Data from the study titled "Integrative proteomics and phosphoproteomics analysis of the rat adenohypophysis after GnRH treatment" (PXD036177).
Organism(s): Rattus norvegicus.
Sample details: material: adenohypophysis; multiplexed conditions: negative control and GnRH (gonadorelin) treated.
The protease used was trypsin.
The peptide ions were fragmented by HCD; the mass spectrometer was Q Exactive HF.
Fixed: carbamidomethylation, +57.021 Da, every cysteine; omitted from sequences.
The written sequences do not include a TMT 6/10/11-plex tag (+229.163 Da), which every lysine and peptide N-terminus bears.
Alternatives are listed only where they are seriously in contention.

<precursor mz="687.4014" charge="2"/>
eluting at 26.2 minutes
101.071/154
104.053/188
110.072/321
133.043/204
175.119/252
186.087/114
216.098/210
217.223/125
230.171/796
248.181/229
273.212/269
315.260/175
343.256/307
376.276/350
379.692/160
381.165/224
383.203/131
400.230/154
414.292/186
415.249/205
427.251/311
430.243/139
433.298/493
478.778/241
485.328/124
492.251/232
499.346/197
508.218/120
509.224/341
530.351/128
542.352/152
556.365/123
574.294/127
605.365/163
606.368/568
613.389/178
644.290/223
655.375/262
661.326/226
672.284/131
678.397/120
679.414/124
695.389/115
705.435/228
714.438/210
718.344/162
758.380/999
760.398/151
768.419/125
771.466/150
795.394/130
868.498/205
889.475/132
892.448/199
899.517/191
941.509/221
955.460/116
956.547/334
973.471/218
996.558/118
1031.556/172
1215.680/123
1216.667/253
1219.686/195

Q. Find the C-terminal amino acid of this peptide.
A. Lysine (K)

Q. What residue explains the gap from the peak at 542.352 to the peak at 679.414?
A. The separation is 137.062, consistent with histidine (H) at residue mass 137.059.

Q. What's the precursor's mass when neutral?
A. 1372.788 Da, calculated as (m/z − 1.00728) × 2.

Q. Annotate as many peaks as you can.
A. y1 +K at 376.276, y2 +G at 433.298, y4 +FD at 695.389, y6 +GH at 889.475, y8 +AA at 1031.556, b1 +L at 343.256, b2 +A at 414.292, b3 +A at 485.328, b4 +G at 542.352, b5 +H at 679.414, b7 +FD at 941.509, a1 at 315.260, parent-H2O²⁺ at 678.397, Imm-H at 110.072, whole tag at 230.171

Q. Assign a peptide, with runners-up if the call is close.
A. LAAGHFDGK
Est. probability: 99%
Lower-ranked matches: none

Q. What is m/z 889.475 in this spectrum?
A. The identity of the m/z 889.475 peak is y6: the last 6 residues (GHFDGK), charge 1+.

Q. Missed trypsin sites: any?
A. It has none.